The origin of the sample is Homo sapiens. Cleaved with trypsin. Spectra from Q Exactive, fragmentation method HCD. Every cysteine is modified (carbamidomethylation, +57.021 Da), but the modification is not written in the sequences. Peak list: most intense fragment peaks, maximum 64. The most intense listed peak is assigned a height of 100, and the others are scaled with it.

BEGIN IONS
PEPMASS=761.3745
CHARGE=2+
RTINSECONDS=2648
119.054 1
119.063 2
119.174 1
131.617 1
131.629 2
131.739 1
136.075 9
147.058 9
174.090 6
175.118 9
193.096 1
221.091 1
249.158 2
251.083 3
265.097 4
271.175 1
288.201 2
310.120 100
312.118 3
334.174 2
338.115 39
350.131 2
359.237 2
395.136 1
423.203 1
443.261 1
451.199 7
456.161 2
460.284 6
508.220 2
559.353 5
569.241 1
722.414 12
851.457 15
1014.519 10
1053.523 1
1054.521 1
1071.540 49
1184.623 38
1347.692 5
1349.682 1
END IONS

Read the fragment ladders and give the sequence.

The precursor ion (m/z 761.3745, charge 2+) has a neutral mass of 1520.734 Da.

From the C-terminus, the y series, with water plus one proton (19.018) as its origin:
y1 175.118: +156.100 = R
y2 288.201: +113.083 = L/I
y3 359.237: +71.036 = A
y4 460.284: +101.047 = T
y5 559.353: +99.069 = V
y6 722.414: +163.061 = Y
y7 851.457: +129.043 = E
y8 1014.519: +163.062 = Y
y9 1071.540: +57.021 = G
y10 1184.623: +113.083 = L/I
y11 1347.692: +163.069 = Y
Delta (MH+ - last y): 174.05 = a gap consistent with S + S

Take a proton (1.007) as the start and read the b series from the N-terminus:
b ion 338.115: +337.108 = a stretch of undetermined residues
b ion 451.199: +113.084 = L/I
b ion 508.220: +57.021 = G

Sequence with mass gaps: (174.05 Da)YLGYEYVTALR. L stands for leucine or isoleucine, which have the same mass.

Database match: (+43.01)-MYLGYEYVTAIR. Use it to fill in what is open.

(+43.01)-M weighs 174.046, for the gap of 174.05.
Its calculated mass is 1520.733 Da, and the precursor gives 1520.734.

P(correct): 85%
Assigned peaks: Y immonium (136.075); a1 (147.058); y1 (175.118); int GY-CO (193.096); int GY (221.091); y2-NH3 (271.175); y2 (288.201); a2 (310.120); int YLG (334.174); b2 (338.115); int GYE (350.131); y3 (359.237); a3 (423.203); y4-NH3 (443.261); b3 (451.199); y4 (460.284); b4 (508.220); y5 (559.353); y6 (722.414); y7 (851.457); y8 (1014.519); y9-H2O (1053.523); y9-NH3 (1054.521); y9 (1071.540); y10 (1184.623); y11 (1347.692)